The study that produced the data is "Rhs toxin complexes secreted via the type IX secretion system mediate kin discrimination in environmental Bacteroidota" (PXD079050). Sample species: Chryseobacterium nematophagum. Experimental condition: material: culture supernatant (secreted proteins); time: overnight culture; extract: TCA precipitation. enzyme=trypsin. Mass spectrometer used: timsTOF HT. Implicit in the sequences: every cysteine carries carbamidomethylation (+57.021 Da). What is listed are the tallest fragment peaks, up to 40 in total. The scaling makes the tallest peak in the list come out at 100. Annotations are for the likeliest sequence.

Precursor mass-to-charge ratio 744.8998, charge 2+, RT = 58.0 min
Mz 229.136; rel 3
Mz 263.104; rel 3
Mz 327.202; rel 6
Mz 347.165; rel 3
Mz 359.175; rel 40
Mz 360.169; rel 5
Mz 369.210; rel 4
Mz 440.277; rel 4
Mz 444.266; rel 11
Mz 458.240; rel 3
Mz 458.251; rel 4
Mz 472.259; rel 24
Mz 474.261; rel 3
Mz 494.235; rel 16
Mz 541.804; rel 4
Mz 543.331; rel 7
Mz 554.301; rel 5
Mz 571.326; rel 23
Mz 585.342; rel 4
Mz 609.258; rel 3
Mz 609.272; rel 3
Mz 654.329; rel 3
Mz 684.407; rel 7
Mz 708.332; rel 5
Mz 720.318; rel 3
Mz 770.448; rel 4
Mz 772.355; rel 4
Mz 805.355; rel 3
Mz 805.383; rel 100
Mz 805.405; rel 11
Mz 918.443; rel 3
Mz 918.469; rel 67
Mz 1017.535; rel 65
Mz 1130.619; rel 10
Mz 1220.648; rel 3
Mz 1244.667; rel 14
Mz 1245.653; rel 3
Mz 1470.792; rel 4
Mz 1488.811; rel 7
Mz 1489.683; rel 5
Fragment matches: 347.17 = y3 +GDR | 494.24 = y4 +F | 609.26 = y5 +D | 708.33 = y6 +V | 805.38 = y7 +P | 918.47 = y8 +L | 1017.54 = y9 +V | 1130.62 = y10 +I | 1244.67 = y11 +N | 359.18 = b3 +MIN | 472.26 = b4 +I | 571.33 = b5 +V | 684.41 = b6 +L | 554.30 = b5-NH3 | 444.27 = a4 | 543.33 = a5 | 263.10 = internal DF | 327.20 = internal NIV
Suggested sequence: MINIVLPVDFGDR
Reliability: 99%
Modifications: none; Intensity explained: 82%; Bond coverage: 9 of 12; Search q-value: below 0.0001; Protein: Universal stress protein (D1631_06510, A0A3M7L8Y3); Residues: 1-13; Protein's organism: Chryseobacterium nematophagum; Residues whose order the peaks leave open: M1-I2, G11-R13